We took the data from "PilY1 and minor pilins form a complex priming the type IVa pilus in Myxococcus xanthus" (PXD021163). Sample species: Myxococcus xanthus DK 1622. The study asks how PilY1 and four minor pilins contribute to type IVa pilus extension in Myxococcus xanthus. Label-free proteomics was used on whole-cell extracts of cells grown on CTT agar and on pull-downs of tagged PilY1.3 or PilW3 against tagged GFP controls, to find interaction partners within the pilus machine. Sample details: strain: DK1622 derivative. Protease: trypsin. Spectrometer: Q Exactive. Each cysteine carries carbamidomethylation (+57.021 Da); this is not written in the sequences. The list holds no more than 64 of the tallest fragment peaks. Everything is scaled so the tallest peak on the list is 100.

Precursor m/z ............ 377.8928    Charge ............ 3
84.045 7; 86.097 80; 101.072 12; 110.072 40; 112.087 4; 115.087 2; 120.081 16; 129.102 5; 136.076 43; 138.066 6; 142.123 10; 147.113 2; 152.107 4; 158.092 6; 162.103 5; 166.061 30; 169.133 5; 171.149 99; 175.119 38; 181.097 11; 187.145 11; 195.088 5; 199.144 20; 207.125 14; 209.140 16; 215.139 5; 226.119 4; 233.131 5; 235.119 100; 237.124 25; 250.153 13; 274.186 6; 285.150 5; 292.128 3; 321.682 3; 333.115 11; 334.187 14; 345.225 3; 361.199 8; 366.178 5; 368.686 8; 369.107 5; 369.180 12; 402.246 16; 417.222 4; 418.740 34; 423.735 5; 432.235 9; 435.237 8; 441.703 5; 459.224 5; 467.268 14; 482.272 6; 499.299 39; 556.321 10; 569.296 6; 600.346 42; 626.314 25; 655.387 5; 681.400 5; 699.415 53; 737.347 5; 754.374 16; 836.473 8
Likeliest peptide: VVPHVTPGAVR - 99%
Elemental formula: C51H86N16O13; Theoretical neutral mass: 1130.6560 Da; Matched intensity: 56%; Bonds covered: 9 of 10; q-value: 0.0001; Source protein: Fibronectin type III domain protein (MXAN_4796, Q1D315); Protein positions: 111-121; Taxon: Myxococcus xanthus; Measured neutral mass: 1130.657 Da
Fragment matches:
84.045 7 "n/a"; 86.097 80 "n/a"; 101.072 12 "n/a"; 110.072 40 "H immonium"; 112.087 4 "R-17 immonium"; 115.087 2 "n/a"; 120.081 16 "n/a"; 129.102 5 "n/a"; 136.076 43 "n/a"; 138.066 6 "n/a"; 142.123 10 "n/a"; 147.113 2 "n/a"; 152.107 4 "n/a"; 158.092 6 "y1-17"; 162.103 5 "n/a"; 166.061 30 "n/a"; 169.133 5 "n/a"; 171.149 99 "a2"; 175.119 38 "y1"; 181.097 11 "n/a"; 187.145 11 "n/a"; 195.088 5 "n/a"; 199.144 20 "b2"; 207.125 14 "PH-28 internal"; 209.140 16 "n/a"; 215.139 5 "n/a"; 226.119 4 "PGA internal"; 233.131 5 "n/a"; 235.119 100 "PH internal"; 237.124 25 "n/a"; 250.153 13 "y5^2"; 274.186 6 "y2"; 285.150 5 "n/a"; 292.128 3 "n/a"; 321.682 3 "n/a"; 333.115 11 "n/a"; 334.187 14 "VPH internal"; 345.225 3 "y3"; 361.199 8 "n/a"; 366.178 5 "n/a"; 368.686 8 "n/a"; 369.107 5 "n/a"; 369.180 12 "n/a"; 402.246 16 "y4"; 417.222 4 "n/a"; 418.740 34 "y8^2"; 423.735 5 "n/a"; 432.235 9 "n/a"; 435.237 8 "PHVT internal"; 441.703 5 "n/a"; 459.224 5 "n/a"; 467.268 14 "y9^2"; 482.272 6 "y5-17"; 499.299 39 "y5"; 556.321 10 "n/a"; 569.296 6 "n/a"; 600.346 42 "y6"; 626.314 25 "n/a"; 655.387 5 "n/a"; 681.400 5 "y7-18"; 699.415 53 "y7"; 737.347 5 "n/a"; 754.374 16 "n/a"; 836.473 8 "y8"